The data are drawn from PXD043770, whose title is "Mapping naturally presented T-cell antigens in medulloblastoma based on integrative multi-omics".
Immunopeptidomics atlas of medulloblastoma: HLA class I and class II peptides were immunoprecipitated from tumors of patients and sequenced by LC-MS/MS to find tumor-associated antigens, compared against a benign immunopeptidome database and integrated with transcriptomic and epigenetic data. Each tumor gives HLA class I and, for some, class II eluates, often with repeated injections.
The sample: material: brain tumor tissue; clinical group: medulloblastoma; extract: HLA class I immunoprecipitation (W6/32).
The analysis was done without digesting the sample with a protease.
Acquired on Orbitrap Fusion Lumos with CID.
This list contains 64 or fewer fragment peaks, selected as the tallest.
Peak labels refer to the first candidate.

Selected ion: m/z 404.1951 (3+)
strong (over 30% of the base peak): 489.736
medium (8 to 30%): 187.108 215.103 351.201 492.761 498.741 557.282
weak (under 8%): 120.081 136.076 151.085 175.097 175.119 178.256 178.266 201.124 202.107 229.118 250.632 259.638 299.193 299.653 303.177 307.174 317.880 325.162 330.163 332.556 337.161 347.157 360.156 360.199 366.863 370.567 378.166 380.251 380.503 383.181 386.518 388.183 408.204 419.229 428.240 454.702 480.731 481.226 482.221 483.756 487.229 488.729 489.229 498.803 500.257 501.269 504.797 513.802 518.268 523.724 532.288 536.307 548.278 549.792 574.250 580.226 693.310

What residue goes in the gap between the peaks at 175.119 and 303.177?
Taking the difference yields 128.058, in agreement with glutamine (Q), residue mass 128.059.

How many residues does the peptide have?
Peptide length = 10 residues.

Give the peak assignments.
{"175.119": "y1 +R", "303.177": "y2 +Q", "518.268": "y4 +NT", "259.638": "y4^2", "498.741": "y8^2", "548.278": "y9^2 +V", "215.103": "b2 +DV", "378.166": "b3 +Y", "580.226": "b5 +SD", "693.310": "b6 +L", "500.257": "y4-H2O", "250.632": "y4-H2O^2", "307.174": "y5-H2O^2", "408.204": "y7-H2O^2", "489.736": "y8-H2O^2", "360.156": "b3-H2O", "187.108": "a2", "201.124": "int. DL-CO", "229.118": "int. DL", "136.076": "Y immonium"}

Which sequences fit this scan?
DVYSDLNTQR
Probability correct: 99%

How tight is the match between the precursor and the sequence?
The calculated m/z equals 404.1948; accordingly, the error equals +0.7 ppm.

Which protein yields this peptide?
TYRO protein tyrosine kinase-binding protein (TYROBP, O43914), residues 100 to 109.

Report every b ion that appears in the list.
b2, b3, b5 and b6.

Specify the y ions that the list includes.
y1, y2, y4, y8 and y9.